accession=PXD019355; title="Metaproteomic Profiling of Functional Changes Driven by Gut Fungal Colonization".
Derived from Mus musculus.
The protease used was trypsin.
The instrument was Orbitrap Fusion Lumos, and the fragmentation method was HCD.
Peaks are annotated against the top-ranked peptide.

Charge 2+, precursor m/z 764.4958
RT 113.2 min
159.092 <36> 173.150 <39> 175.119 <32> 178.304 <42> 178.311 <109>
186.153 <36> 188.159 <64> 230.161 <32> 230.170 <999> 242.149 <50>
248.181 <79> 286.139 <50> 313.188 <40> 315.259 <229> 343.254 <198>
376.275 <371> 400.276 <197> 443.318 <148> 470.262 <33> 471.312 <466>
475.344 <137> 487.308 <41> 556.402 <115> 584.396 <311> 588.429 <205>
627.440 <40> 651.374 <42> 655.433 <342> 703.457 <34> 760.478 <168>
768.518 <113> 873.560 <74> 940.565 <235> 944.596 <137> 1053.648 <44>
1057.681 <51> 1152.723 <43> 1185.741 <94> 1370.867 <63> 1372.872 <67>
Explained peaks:
m/z 376.275: y1
m/z 475.344: y2
m/z 588.429: y3
m/z 703.457: y4
m/z 760.478: y5
m/z 873.560: y6
m/z 944.596: y7
m/z 1057.681: y8
m/z 1185.741: y10
m/z 343.254: b1
m/z 400.276: b2
m/z 471.312: b3
m/z 584.396: b4
m/z 655.433: b5
m/z 768.518: b6
m/z 940.565: b8
m/z 1053.648: b9
m/z 1152.723: b10
m/z 315.259: a1
m/z 443.318: a3
m/z 556.402: a4
m/z 627.440: a5
m/z 242.149: internal-GAI
m/z 286.139: internal-IGD
m/z 313.188: internal-GAIA
m/z 230.170: intact tag
Peptide: [TMT6plex]-IGAIAIGDLVK[TMT6plex]
Match confidence: almost certain, 99%
Mods: a TMT 6/10/11-plex tag on the N-terminus and a TMT 6/10/11-plex tag on K11; Chemical formula: C65[13C]8H128N14[15N]2O18; Calculated monoisotopic mass: 1526.9802 Da; Backbone bonds with an ion: 10 of 10; Source protein: T-complex protein 1 subunit beta (Cct2, P80314); Taxon: Mus musculus; Neutral mass: 1526.977 Da; Cleavage: one end was not made by the enzyme; Order taken from the database: none